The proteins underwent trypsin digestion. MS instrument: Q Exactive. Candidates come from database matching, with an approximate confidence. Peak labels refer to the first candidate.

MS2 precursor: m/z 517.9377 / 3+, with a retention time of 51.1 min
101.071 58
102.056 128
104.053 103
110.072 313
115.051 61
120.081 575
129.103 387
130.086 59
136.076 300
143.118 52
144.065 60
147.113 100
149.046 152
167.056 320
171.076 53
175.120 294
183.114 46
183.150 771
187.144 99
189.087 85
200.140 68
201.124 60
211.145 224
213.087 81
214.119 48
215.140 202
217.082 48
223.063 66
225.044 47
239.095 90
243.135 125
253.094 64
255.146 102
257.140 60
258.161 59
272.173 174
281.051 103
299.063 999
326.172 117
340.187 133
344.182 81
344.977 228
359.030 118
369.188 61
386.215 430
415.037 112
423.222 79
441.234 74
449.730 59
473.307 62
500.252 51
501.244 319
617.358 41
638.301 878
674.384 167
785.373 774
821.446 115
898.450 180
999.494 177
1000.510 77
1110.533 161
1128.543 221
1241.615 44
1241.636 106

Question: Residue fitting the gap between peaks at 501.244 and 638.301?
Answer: The difference is 137.057, which corresponds to histidine (H), residue mass 137.059.

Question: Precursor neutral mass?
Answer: 1550.791 Da, which is the difference m/z − 1.00728 multiplied by 3.

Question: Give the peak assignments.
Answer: 175.120 is y1 +R; 272.173 is y2 +P; 386.215 is y3 +N; 501.244 is y4 +D; 638.301 is y5 +H; 785.373 is y6 +F; 898.450 is y7 +L; 449.730 is y7++; 999.494 is y8 +T; 500.252 is y8++; 1128.543 is y9 +E; 1241.636 is y10 +L; 115.051 is b2 +GG; 214.119 is b3 +V; 255.146 is y2-NH3; 369.188 is y3-NH3; 1110.533 is y9-H2O; 183.150 is internal PL-CO; 187.144 is internal TL-CO; 211.145 is internal PL; 215.140 is internal TL; 243.135 is internal LE; 253.094 is internal HD; 326.172 is internal LET-H2O; 340.187 is internal PLE; 344.182 is internal LET; 441.234 is internal PLET; 102.056 is E immonium; 110.072 is H immonium; 120.081 is F immonium

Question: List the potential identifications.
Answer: GGVPLETLFHDNPR (prob. 99%)

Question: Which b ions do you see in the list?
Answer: b2 and b3.

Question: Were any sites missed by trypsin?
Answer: None.

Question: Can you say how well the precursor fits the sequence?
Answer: The error is +4.6 ppm relative to the theoretical m/z of 517.9353.